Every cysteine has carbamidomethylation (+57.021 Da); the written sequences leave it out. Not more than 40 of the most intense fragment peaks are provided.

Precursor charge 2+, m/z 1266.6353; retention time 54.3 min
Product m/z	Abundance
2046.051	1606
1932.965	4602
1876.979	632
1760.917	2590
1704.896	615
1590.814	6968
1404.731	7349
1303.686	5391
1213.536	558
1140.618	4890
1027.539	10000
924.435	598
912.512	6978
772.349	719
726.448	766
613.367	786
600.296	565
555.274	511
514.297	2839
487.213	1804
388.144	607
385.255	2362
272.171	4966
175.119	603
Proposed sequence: VSNGEIGDGLWTYIN[Deamidated]GELVEIPR (0.99)
Modified residues: deamidation on N15 | Precursor mass error: +0.7 ppm | Share of listed intensity explained: 97% | Taxon: Nezara viridula | Order taken from the database: V1-E5, G7-D8, G9-L10, G16-E17
Assigned peaks: 175.119 (y1) | 272.171 (y2) | 385.255 (y3) | 388.144 (internal SNGE) | 487.213 (b5) | 514.297 (y4) | 600.296 (b6) | 613.367 (y5) | 726.448 (y6) | 772.349 (b8) | 912.512 (y8) | 924.435 (b10-H2O) | 1027.539 (y9) | 1140.618 (y10) | 1303.686 (y11) | 1404.731 (y12) | 1590.814 (y13) | 1760.917 (y15) | 1932.965 (y17) | 2046.051 (y18)

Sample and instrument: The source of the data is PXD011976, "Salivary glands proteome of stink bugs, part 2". The sample was prepared from Nezara viridula. Sample conditions: material: salivary glands; sex and stage: mature female; extract: soluble protein extract, trypsin digest. Proteolytic enzyme: trypsin. Instrument for these spectra: Q Exactive Plus.